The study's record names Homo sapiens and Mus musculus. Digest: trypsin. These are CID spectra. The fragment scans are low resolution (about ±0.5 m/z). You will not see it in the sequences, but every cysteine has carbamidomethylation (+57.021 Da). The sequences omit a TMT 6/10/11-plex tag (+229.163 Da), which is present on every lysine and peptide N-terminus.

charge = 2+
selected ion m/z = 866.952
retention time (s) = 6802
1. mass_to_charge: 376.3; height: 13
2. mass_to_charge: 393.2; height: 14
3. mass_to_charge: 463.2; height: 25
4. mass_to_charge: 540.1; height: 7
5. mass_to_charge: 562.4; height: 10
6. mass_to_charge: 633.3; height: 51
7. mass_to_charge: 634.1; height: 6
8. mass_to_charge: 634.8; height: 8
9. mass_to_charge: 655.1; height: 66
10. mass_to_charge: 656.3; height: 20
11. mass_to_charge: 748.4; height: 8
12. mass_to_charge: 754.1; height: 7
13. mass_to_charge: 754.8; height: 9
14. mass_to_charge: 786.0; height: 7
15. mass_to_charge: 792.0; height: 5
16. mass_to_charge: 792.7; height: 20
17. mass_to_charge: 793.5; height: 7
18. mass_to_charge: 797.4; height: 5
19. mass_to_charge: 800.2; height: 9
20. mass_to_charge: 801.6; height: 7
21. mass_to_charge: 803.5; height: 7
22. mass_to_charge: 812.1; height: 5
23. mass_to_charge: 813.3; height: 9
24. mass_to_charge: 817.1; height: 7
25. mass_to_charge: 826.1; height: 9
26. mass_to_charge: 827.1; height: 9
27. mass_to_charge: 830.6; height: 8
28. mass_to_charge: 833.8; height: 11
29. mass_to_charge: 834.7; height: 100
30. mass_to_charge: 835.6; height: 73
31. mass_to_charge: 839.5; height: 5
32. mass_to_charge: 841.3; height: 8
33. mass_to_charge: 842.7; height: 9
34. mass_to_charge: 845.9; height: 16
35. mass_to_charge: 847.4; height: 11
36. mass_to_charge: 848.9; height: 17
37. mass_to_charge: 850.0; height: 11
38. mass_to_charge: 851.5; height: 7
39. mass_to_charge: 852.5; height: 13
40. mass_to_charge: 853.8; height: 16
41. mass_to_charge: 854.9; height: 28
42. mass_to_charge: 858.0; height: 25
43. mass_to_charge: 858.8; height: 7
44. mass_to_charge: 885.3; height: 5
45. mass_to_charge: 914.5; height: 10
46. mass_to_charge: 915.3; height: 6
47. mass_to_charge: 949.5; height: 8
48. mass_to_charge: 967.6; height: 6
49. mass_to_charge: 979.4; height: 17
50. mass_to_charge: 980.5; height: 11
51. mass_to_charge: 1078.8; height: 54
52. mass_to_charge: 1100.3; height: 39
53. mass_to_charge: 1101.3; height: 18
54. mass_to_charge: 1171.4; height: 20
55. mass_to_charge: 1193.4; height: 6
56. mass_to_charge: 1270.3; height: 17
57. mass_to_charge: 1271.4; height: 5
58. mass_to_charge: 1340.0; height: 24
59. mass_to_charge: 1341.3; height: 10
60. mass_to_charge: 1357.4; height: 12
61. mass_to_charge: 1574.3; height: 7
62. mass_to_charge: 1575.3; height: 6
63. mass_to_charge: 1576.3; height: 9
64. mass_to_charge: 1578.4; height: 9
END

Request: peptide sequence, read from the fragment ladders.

The precursor at m/z 866.952 with charge 2+ has a neutral mass of 1731.889 Da.

y series, read from the C-terminus, beginning at water plus a proton (19.018):
y1 376.3: +357.3 = K(+229.16)
y2 463.2: +86.9 = S
y3 562.4: +99.2 = V
y4 633.3: +70.9 = A
y5 748.4: +115.1 = D
y7 979.4: +231.0 = a gap consistent with A + C(+57.02)
y8 1078.8: +99.4 = V
y9 1193.4: +114.6 = D
Subtracting the last y ion from MH+: 539.5 = a gap consistent with F + Y, or M(+15.99) + Y, after taking off the terminal +229.16

Stepping through the b ions from the N-terminus, beginning from a proton (1.007):
b1 393.2: +392.2 = Y with the terminal +229.16
b2 540.1: +146.9 = F
b3 655.1: +115.0 = D
b4 754.1: +99.0 = V
b5 914.5: +160.4 = C(+57.02)
b 1100.3: +185.8 = a gap consistent with W, or A + D, or E + G, or S + V
b 1171.4: +71.1 = A
b 1357.4: +186.0 = a gap consistent with W, or A + D, or E + G, or S + V
The whole peptide (MH+ - H2O) lies 357.5 above the last b ion, matching K(+229.16)

Across the two ladders, b 914.5 to the complement of y 748.4: 71.0 = A

YFDVCADAVSK, calculated mass 1731.891 Da, is the peptide that was matched.

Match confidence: 0.99
Fragment assignments: [(376.3, "y(1) +K"), (463.2, "y(2) +S"), (562.4, "y(3) +V"), (633.3, "y(4) +A"), (748.4, "y(5) +D"), (979.4, "y(7) +CA"), (1078.8, "y(8) +V"), (1193.4, "y(9) +D"), (393.2, "b(1) +Y"), (540.1, "b(2) +F"), (655.1, "b(3) +D"), (754.1, "b(4) +V"), (914.5, "b(5) +C"), (1100.3, "b(7) +AD"), (1171.4, "b(8) +A"), (1357.4, "b(10) +VS"), (858.0, "prec-H2O^2+"), (980.5, "y(7) 13C"), (1101.3, "b(7) 13C")]